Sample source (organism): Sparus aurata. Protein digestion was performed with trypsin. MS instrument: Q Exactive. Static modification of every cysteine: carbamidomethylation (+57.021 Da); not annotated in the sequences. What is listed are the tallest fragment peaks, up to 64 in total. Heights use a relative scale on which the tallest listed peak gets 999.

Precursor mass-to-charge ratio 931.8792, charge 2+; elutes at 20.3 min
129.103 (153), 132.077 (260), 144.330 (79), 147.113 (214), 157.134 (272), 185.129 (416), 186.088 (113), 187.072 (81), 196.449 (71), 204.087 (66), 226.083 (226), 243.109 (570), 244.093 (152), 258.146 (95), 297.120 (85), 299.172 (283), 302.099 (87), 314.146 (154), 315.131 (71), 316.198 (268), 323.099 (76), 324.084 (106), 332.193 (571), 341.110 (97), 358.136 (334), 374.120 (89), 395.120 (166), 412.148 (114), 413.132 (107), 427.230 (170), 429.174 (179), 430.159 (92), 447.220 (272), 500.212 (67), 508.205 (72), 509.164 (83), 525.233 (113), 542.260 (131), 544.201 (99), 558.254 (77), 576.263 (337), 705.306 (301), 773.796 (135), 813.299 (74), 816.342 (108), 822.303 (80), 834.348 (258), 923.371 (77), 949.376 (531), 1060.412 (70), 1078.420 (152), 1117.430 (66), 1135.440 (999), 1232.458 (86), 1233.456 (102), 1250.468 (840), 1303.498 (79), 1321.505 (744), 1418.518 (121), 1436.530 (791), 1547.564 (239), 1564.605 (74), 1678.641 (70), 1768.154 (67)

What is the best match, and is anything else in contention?
IANQDADGEDEEEDGQK
P(correct): 99%
Other contenders: none

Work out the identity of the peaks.
ion	m/z
y1-H2O+	129.103
y1+	147.113
a2+	157.134
b2+	185.129
int(AN)	186.088
int(DA)	187.072
int(NQ)	243.109
int(QD)	244.093
y2-NH3+	258.146
b3+	299.172
int(DAD)	302.099
int(ANQ)	314.146
int(QDA)	315.131
y3+	332.193
int(NQD)	358.136
int(EDE)	374.120
b4+	427.230
int(ANQD)	429.174
int(QDAD)	430.159
y4+	447.220
b5-NH3+	525.233
b5+	542.260
y5-H2O+	558.254
y5+	576.263
y6+	705.306
y14-H2O++	773.796
y7-H2O+	816.342
y7+	834.348
precursor-NH3++	923.371
y8+	949.376
y9-H2O+	1060.412
y9+	1078.420
y10-H2O+	1117.430
y10+	1135.440
y11-H2O+	1232.458
y11-H2O+ isotope	1233.456
y11+	1250.468
y12-H2O+	1303.498
y12+	1321.505
y13-H2O+	1418.518
y13+	1436.530
y14-NH3+	1547.564
y15+	1678.641

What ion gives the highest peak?
That's y10+ at m/z 1135.440, in other words the last 10 residues (GEDEEEDGQK), charge 1+.

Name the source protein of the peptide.
Coiled-coil and C2 domain-containing protein 1B (CC2D1A, A0A671TME7), residues 454 to 470.

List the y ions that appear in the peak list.
y1, y3, y4, y5, y6, y7, y8, y9, y10, y11, y12, y13 and y15.

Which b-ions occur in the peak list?
b2, b3, b4 and b5.